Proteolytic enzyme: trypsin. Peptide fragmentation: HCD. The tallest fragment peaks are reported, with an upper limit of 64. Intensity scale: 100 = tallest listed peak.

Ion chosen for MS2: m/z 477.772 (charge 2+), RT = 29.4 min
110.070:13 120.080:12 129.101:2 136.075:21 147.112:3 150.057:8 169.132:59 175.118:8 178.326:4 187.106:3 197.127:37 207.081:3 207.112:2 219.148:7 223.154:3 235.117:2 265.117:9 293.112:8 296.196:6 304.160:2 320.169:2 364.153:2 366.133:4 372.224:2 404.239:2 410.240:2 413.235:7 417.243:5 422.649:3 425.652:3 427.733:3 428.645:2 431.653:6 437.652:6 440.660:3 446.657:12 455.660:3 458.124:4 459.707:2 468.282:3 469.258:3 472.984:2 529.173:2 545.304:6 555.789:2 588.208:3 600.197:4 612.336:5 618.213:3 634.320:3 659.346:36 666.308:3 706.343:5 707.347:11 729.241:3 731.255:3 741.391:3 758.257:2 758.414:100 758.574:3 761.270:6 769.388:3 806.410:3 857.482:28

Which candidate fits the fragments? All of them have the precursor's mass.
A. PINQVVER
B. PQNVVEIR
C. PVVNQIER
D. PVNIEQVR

Answer: C
The number of matched b and y ions is 3 for A, 3 for B, 10 for C and 4 for D.

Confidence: firm
Ions assigned:
169.132,a2
175.118,y1
197.127,b2
296.196,b3
304.160,y2
410.240,b4
417.243,y3
469.258,precursor-NH3(2+)
545.304,y4
659.346,y5
741.391,y6-NH3
758.414,y6
857.482,y7